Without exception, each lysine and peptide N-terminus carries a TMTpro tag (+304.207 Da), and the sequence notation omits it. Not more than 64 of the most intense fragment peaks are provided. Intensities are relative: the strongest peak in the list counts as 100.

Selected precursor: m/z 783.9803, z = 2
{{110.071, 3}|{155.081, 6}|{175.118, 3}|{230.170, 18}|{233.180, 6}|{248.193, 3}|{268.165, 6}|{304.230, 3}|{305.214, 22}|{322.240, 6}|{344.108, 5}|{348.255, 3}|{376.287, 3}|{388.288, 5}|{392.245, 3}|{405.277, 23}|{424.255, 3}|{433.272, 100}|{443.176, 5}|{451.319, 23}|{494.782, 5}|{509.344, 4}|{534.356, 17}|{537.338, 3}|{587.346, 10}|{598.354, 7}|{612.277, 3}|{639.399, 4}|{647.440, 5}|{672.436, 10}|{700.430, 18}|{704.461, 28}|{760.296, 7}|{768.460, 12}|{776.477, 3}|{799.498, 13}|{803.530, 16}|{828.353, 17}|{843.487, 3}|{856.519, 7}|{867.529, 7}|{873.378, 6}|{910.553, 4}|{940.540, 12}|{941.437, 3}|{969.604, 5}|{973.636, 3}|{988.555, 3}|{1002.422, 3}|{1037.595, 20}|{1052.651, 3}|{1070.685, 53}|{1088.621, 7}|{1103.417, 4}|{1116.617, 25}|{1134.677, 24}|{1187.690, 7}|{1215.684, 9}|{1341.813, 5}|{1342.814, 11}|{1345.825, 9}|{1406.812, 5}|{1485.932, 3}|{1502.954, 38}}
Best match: QPGIVGLM[Oxidation]K
Match confidence: secure, 99%
Monoisotopic mass: 1565.9460 Da
Mass error: +0.0 ppm
Explained intensity: 58%
Protein: Thymocyte nuclear protein 1 (Thyn1, Q91YJ3)
Protein's organism: Mus musculus
Neutral mass: 1565.946 Da
Fragment annotation:
- 451.319: y1
- 598.354: y2
- 768.460: y4
- 867.529: y5
- 1134.677: y8
- 433.272: b1
- 587.346: b3
- 700.430: b4
- 799.498: b5
- 856.519: b6
- 969.604: b7
- 534.356: y2-64
- 647.440: y3-64
- 704.461: y4-64
- 803.530: y5-64
- 973.636: y7-64
- 1070.685: y8-64
- 405.277: a1
- 672.436: a4
- 268.165: int. PGI
- 424.255: int. PGIVG
- 537.338: int. PGIVGL
- 305.214: tag ion

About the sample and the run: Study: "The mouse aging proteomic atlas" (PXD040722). Material from Mus musculus was analysed. The sample: strain: C57BL/6J; genotype: wild type; mixed in run: ages 6, 15, 24 and 30 months. The digest was prepared with trypsin. Which instrument? Orbitrap Fusion Lumos.